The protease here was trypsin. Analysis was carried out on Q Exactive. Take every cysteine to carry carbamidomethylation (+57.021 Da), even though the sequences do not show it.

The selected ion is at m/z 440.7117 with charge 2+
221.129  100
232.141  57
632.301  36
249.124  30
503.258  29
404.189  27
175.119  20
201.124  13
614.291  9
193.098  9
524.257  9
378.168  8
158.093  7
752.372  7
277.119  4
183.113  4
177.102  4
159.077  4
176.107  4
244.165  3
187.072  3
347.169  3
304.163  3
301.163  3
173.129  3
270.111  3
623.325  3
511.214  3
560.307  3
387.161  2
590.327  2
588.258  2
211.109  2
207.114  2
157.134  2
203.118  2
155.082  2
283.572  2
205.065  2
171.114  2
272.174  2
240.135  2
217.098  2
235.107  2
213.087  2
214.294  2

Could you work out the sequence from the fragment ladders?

The precursor m/z of 440.7117 at charge 2+ translates to a neutral mass of 879.409 Da.

y series, C-terminal residue first, counted from water plus a proton (19.018):
y1 175.119: +156.101 = R
y2 232.141: +57.022 = G
y3 347.169: +115.028 = a mass that would fit D
y4 404.189: +57.020 = G
y5 503.258: +99.069 = V
y6 632.301: +129.043 = E
Taking the last y ion from MH+ leaves 248.12 = a gap consistent with F + T

b ladder (N-terminus first), start = proton (1.007):
b2 249.124: +248.117 = a gap consistent with F + T
b3 378.168: +129.044 = E

From these steps alone: [248.117]EVG[115.028]GR.

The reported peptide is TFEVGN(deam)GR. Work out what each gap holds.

TF weighs 248.116, for the gap of 248.117.
N(deam) weighs 115.027, for the gap of 115.028.
Peptide mass: 879.409 Da (calculated).

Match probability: 99%
Peaks accounted for: 158.093 = y1-NH3; 175.119 = y1; 221.129 = a2; 232.141 = y2; 249.124 = b2; 277.119 = int(FE); 347.169 = y3; 378.168 = b3; 387.161 = y4-NH3; 404.189 = y4; 503.258 = y5; 614.291 = y6-H2O; 632.301 = y6